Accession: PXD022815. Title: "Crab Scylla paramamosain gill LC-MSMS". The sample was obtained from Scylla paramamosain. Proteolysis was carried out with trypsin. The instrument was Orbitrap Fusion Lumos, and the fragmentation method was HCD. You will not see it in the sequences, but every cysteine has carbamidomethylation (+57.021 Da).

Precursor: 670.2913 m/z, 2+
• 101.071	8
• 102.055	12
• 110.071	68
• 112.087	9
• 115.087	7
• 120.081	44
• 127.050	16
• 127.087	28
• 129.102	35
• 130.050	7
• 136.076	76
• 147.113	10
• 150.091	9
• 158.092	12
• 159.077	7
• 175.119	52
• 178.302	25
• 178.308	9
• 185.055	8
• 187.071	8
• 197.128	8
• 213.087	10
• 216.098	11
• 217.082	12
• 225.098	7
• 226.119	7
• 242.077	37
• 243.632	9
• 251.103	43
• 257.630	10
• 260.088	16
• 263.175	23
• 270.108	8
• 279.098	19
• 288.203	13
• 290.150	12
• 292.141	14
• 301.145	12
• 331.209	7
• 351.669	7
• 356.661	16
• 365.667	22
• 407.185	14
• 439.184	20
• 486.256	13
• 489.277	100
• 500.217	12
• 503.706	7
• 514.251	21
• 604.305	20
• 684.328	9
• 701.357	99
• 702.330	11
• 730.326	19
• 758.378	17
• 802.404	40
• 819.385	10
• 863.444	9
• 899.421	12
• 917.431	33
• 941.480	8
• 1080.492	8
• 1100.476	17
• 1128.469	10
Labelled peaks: y1 +R (175.119) | y3 +GV (331.209) | y5 +GT (489.277) | y6 +D (604.305) | y7 +P (701.357) | y8 +T (802.404) | y9 +D (917.431) | y10 +Y (1080.492) | b3 +GSD (260.088) | y1-NH3 (158.092) | y7-NH3 (684.328) | y9-H2O (899.421) | b2-H2O (127.050) | b3-H2O (242.077) | int. GT (159.077) | int. PD (213.087) | int. GTG (216.098) | int. DT (217.082) | int. DY-CO (251.103) | int. PDG (270.108) | int. DY (279.098) | Imm-R-NH3 (112.087) | Imm-Y (136.076)
Potential peptides:
#1 GSDYDTPDGTGVR	99%
Molecular formula: C54H82N16O24 | Monoisotopic mass: 1338.5688 Da | Precursor mass error: -0.6 ppm | Explained intensity: 51% | Bonds covered: 8 of 12 | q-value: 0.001 | Source protein: UDP-glucose 4-epimerase (O3P69_018676, A0AAW0SIT4) | Location: 230-242 | Protein's organism: Scylla paramamosain | Neutral mass: 1338.568 Da | Termini: one end was not made by the enzyme | Order not shown by the fragments: G1-D3, G9-T10, G11-V12